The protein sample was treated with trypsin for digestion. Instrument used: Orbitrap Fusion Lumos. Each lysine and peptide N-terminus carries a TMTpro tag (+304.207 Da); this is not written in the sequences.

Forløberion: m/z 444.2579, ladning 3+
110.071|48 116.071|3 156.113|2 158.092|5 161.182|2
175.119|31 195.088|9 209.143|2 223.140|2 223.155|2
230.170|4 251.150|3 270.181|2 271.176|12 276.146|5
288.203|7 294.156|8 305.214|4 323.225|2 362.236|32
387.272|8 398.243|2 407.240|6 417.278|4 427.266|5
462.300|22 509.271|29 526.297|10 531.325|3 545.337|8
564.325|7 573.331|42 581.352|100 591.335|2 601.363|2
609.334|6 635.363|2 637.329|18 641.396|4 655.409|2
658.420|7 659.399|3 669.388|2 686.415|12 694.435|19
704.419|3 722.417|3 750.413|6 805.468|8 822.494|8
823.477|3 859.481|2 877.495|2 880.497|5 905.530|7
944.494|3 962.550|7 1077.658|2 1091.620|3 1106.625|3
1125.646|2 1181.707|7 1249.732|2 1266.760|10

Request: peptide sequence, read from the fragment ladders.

The precursor at m/z 444.2579 with charge 3+ has a neutral mass of 1329.752 Da.

y ladder, read from the C-terminal end, beginning with water plus a proton (19.018):
y1 175.119: +156.101 = R
y2 288.203: +113.084 = L/I
y3 387.272: +99.069 = V
y5 581.352: +194.080 = perhaps G + H (order unknown)
y6 694.435: +113.083 = L/I
y7 822.494: +128.059 = Q
Mass difference, last y ion to MH+: 508.27 = perhaps C + T, or G + M(+15.99), after taking off the terminal +304.21 (order unknown)

Start at 1.007 (a proton) and follow the b series from the N-terminus:
b1 362.236: +361.229 = G with the terminal +304.21
b2 509.271: +147.035 = M(+15.99)
b3 637.329: +128.058 = Q
b4 750.413: +113.084 = L/I
b6 944.494: +194.081 = perhaps G + H (order unknown)
End of the b ladder to MH+ - H2O: 368.25 = unidentified residues

Putting the steps together: GM(ox)QL{194.081}VLR. This is not a full sequence. I and L are not distinguished.

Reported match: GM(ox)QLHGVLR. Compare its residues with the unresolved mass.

194.081 Da is HG, whose residues add up to 194.080.
Whole peptide: calculated 1329.751 Da, measured 1329.752.

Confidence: near certain, 99%
Interpreted peaks:
110.071 Imm-H
158.092 y1-NH3
175.119 y1
195.088 internal HG
223.155 internal LH-CO
251.150 internal LH
270.181 internal GVL
271.176 y2-NH3
288.203 y2
294.156 internal HGV
305.214 whole tag
362.236 b1
387.272 y3
407.240 internal LHGV
427.266 y4-NH3
509.271 b2
564.325 y5-NH3
573.331 b3-CH4SO
581.352 y5
609.334 a3
637.329 b3
686.415 b4-CH4SO
694.435 y6
722.417 a4
750.413 b4
805.468 y7-NH3
822.494 y7
823.477 b5-CH4SO
880.497 b6-CH4SO
905.530 y8-CH4SO
944.494 b6